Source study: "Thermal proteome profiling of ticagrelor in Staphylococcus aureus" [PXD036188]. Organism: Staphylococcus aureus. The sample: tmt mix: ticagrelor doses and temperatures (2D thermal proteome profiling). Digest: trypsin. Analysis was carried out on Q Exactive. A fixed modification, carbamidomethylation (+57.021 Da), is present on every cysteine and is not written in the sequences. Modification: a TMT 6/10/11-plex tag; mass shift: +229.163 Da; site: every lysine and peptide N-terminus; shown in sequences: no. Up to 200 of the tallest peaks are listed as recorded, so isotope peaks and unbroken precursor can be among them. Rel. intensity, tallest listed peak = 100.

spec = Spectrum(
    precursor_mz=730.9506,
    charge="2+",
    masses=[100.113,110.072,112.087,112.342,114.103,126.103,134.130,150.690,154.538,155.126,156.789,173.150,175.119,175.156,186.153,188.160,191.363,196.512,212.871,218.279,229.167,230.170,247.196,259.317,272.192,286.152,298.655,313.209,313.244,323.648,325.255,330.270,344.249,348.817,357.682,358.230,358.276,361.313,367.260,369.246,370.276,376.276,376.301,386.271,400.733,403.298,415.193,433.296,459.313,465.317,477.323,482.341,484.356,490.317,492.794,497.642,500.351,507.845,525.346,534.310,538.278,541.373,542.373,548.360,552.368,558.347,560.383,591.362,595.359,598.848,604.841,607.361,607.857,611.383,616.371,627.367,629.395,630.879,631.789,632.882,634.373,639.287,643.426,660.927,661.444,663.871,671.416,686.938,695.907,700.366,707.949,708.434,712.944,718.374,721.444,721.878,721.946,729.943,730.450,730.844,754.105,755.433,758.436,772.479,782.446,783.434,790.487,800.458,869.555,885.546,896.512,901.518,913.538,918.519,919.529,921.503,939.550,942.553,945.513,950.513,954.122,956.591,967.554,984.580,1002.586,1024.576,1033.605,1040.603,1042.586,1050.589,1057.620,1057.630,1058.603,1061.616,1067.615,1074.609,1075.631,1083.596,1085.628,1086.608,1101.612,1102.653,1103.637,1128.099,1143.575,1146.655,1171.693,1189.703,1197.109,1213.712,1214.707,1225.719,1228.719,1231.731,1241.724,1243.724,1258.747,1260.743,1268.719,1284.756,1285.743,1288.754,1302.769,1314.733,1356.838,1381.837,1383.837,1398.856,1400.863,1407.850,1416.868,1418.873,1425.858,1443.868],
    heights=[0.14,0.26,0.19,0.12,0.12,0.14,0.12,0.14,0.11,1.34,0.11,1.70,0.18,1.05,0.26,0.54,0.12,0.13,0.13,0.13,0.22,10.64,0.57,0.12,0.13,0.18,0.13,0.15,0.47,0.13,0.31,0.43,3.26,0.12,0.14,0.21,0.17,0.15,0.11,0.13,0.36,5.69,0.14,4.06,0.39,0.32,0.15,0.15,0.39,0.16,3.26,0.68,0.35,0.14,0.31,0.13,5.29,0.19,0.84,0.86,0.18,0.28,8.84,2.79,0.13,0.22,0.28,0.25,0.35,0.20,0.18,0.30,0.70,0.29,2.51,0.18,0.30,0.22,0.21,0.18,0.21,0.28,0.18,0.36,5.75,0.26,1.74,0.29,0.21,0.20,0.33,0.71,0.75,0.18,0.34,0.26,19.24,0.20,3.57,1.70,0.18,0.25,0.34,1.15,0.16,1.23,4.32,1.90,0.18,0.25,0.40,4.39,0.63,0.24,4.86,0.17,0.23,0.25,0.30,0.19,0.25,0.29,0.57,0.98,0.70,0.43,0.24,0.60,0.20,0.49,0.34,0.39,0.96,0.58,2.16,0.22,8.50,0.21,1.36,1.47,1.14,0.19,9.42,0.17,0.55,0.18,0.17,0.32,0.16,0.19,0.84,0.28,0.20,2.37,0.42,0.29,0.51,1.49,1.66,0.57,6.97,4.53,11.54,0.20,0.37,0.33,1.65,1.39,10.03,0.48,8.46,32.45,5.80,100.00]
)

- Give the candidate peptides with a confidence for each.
  RREEIATK
Probability: 0.99

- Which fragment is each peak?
  112.087 imm R-NH3, 230.170 cleaved tag, 358.276 a1, 376.276 y1, 386.271 b1, 400.733 b4++, 415.193 internal-REE, 459.313 y2-H2O, 477.323 y2, 492.794 b6++, 525.346 b2-NH3, 534.310 b7-H2O++, 542.373 b2, 548.360 y3, 643.426 a3, 661.444 y4, 671.416 b3, 721.946 prec-H2O++, 772.479 y5-H2O, 782.446 b4-H2O, 783.434 b4-NH3, 790.487 y5, 800.458 b4, 885.546 a5, 896.512 b5-NH3, 901.518 y6-H2O, 913.538 b5, 919.529 y6, 967.554 b6-NH3, 984.580 b6, 1057.620 y7-H2O, 1057.630 a7, 1058.603 y7-NH3, 1067.615 b7-H2O, 1075.631 y7, 1085.628 b7